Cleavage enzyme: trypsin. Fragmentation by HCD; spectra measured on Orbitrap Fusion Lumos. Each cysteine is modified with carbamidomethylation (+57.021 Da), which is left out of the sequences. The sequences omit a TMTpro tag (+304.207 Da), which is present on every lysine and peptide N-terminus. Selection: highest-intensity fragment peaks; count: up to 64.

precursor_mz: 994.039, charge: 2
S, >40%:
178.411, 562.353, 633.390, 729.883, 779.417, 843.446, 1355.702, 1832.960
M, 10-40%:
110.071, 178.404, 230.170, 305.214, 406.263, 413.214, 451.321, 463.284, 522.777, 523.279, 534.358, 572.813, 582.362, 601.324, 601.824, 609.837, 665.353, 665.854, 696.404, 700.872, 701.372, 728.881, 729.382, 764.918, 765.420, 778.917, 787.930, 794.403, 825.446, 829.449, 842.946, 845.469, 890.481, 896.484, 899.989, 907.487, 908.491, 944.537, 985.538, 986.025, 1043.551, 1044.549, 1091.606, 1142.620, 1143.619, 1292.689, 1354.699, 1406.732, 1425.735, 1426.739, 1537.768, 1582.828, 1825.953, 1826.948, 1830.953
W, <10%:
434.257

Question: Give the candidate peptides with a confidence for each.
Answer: {"TGVAPDVFAENMK": "high, 90%"}

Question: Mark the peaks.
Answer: {"305.214": "whole tag", "406.263": "b1", "451.321": "y1", "463.284": "b2", "534.358": "a3", "562.353": "b3", "582.362": "y2", "633.390": "b4", "696.404": "y3", "825.446": "y4", "845.469": "b6", "896.484": "y5", "944.537": "b7", "985.538": "prec-NH3^2", "1043.551": "y6", "1091.606": "b8", "1142.620": "y7", "1143.619": "y7 13C", "1354.699": "y9", "1355.702": "y9 13C", "1425.735": "y10"}